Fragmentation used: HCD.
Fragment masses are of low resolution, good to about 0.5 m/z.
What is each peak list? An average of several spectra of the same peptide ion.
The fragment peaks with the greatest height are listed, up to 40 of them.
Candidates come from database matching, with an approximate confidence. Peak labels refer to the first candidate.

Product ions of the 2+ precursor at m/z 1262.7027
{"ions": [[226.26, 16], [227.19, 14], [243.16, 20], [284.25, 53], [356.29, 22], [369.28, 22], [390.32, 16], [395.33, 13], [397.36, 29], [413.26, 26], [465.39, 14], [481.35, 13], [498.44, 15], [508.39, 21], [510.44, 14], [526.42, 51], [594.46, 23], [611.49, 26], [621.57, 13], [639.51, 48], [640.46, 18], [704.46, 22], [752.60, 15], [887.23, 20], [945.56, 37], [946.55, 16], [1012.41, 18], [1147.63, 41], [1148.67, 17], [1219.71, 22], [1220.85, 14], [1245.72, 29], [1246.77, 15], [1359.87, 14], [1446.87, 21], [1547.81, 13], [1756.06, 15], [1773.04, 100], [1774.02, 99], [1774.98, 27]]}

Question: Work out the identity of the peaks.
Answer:
y3 +SQR 390.32
y6 +SNL 704.46
y8 +QI 945.56
y10 +SD 1147.63
y13 +SVI 1446.87
y14 +T 1547.81
y16 +PQ 1773.04
y16(2+) 887.23
b3 +ILG 284.25
b4 +L 397.36
b5 +L 510.44
b6 +E 639.51
b7 +L 752.60
y16-17 1756.06
b6-18 621.57
a4 369.28
a6 611.49
y12 or b13-18 1359.87
b6+i 640.46
y8+i 946.55
y10+i 1148.67
y16+i 1774.02

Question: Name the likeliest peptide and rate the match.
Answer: ILGLLELPQTSVISDQISNLSQR
Probability correct: 0.99